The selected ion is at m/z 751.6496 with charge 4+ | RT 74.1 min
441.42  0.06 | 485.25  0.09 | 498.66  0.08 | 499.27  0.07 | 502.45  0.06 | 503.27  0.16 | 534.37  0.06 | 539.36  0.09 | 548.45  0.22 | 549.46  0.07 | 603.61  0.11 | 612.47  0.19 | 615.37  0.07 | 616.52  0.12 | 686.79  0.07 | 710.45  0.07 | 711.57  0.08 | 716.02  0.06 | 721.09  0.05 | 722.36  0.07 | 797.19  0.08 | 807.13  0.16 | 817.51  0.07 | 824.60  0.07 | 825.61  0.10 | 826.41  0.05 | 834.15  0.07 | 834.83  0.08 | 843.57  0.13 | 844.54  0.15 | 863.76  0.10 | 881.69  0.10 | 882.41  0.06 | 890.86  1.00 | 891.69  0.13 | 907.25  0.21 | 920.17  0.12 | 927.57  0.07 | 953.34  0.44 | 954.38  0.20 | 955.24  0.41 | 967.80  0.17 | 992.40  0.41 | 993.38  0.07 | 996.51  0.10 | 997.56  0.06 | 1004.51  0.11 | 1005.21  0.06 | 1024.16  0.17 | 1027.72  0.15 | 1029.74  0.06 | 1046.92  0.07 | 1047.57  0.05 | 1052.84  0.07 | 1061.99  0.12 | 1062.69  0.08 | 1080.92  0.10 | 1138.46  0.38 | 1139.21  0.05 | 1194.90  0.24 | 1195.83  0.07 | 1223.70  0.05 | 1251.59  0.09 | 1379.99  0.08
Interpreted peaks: 502.45 y4 | 615.37 y5 | 843.57 y7 | 890.86 y16^2+ | 955.24 y17^2+ | 1004.51 y18^2+ | 1061.99 y19^2+ | 441.42 b9^2+ | 996.51 b10 | 498.66 b10^2+ | 548.45 b11^2+ | 1223.70 b12 | 612.47 b12^2+ | 825.61 b16^2+ | 967.80 b19^2+ | 1080.92 b21^2+ | 1138.46 b22^2+ | 1251.59 b24^2+ | 1379.99 b26^2+ | 485.25 y4-NH3 | 997.56 b10 isotope
Ranking:
1) AHVTLGC(cam)AADVQPVQ(deam)TGLDLLDILQQVK (prob. 0.35)
2) AHVTLGC(cam)AADVQPVQTGLDLLDILQQ(deam)VK (prob. 0.20)
3) AHVTLGC(cam)AADVQPVQTGLDLLDILQ(deam)QVK (prob. 0.20)
Observed mass: 3002.569 Da

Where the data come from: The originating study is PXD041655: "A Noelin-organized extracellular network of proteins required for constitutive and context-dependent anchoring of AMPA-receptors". Species in the dataset: Mus musculus and Rattus norvegicus. The sample: method: Orbitrap Elite, nanoLC-MS/MS, CID top-10, positive; genotype: wild type; treatment: affinity purification with anti-GluA1-4 antibody mix. Proteins were proteolysed with trypsin. Fragmentation type: CID. Low-resolution MS/MS; allow 0.5 m/z on fragment masses.